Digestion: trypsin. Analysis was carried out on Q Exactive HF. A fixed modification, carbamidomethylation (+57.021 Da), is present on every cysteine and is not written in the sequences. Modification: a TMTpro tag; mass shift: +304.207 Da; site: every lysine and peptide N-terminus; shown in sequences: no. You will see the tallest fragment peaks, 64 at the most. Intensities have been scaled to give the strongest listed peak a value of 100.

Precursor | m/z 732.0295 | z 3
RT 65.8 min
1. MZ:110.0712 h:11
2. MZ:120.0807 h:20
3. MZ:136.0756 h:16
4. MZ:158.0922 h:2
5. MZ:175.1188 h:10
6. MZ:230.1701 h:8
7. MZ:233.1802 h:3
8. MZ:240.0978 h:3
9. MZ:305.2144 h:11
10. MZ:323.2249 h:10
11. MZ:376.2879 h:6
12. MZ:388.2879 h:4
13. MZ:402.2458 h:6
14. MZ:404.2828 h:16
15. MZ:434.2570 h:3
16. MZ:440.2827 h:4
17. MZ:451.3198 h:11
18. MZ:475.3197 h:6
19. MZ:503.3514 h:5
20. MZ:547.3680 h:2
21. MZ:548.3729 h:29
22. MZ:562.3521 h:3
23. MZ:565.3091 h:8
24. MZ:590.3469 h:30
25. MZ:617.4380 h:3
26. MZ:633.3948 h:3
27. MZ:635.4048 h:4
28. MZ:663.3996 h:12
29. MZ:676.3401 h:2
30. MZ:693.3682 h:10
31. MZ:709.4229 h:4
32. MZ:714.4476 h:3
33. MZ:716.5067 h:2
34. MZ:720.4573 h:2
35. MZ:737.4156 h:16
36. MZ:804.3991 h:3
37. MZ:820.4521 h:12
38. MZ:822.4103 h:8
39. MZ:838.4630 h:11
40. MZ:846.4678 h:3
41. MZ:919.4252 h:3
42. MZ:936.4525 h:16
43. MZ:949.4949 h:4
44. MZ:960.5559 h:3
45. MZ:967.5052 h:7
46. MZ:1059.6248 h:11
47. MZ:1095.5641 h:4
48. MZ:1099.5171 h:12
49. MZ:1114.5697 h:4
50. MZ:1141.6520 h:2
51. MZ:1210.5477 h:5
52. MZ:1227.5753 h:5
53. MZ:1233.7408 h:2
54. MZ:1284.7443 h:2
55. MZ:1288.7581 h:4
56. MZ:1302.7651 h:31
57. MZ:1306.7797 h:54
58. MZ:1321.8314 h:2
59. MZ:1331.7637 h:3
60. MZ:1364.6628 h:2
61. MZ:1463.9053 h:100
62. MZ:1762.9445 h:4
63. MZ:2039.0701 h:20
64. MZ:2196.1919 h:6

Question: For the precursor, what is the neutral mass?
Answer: (m/z − 1.00728) × 3 = 2193.067 Da.

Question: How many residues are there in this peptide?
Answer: Length: 16 residues.

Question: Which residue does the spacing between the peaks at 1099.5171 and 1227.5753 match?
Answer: The gap amounts to 128.0582; the matching residue is glutamine (Q) at residue mass 128.0586.

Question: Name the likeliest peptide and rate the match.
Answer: VADFTEQYNEQYGAVR - secure

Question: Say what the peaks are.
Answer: 120.0807 imm(F) | 136.0756 imm(Y) | 158.0922 y1-NH3 | 175.1188 y1 | 305.2144 whole tag | 376.2879 a1 | 402.2458 y4 | 404.2828 b1 | 475.3197 b2 | 562.3521 a3 | 565.3091 y5 | 590.3469 b3 | 676.3401 y6-NH3 | 693.3682 y6 | 709.4229 a4 | 737.4156 b4 | 804.3991 y7-H2O | 820.4521 b5-H2O | 822.4103 y7 | 838.4630 b5 | 919.4252 y8-NH3 | 936.4525 y8 | 949.4949 b6-H2O | 967.5052 b6 | 1095.5641 b7 | 1099.5171 y9 | 1210.5477 y10-NH3 | 1227.5753 y10

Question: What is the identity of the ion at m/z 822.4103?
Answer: m/z 822.4103 is assigned as y7, that is, the last 7 residues (EQYGAVR), charge 1+.

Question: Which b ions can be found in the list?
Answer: b1, b2, b3, b4, b5, b6 and b7.

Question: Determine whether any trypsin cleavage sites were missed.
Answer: The peptide contains none.